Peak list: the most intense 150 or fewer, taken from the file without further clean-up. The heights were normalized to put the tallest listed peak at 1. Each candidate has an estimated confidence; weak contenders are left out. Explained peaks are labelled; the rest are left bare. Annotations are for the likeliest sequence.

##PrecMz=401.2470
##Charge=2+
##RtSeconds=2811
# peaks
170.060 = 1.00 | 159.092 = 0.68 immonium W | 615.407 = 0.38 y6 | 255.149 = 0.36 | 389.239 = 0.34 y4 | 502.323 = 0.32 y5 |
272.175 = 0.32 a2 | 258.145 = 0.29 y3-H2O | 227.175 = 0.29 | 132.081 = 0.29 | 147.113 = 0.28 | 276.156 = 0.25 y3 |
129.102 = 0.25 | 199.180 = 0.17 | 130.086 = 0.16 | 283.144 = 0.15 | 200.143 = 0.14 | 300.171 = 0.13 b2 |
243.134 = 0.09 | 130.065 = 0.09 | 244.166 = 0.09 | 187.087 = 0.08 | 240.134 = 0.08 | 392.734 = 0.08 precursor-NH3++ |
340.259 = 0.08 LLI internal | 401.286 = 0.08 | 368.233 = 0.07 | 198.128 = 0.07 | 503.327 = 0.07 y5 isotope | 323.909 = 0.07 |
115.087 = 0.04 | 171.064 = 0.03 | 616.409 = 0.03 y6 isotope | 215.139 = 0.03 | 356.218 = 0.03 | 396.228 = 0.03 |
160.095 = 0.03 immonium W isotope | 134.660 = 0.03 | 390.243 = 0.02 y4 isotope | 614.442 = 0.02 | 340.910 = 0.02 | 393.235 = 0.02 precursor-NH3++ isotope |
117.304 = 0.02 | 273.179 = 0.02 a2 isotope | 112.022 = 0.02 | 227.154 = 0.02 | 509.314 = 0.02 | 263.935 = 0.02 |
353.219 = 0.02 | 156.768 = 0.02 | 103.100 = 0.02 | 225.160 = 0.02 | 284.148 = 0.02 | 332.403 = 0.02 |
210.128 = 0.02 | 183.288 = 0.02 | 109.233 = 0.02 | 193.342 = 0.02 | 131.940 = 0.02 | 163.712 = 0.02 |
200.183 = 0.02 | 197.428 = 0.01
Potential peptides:
  WLLIGSL, probability 0.25
  WLLLGSL, probability 0.25
  WLLLGSI, probability 0.25
  WILLGSL, probability 0.25
Neutral mass: 800.479 Da

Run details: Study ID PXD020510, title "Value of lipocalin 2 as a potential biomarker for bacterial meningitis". The origin of the sample is Homo sapiens. Sample conditions: material: cerebrospinal fluid. Protease used: trypsin. What were the spectra measured on? Q Exactive HF.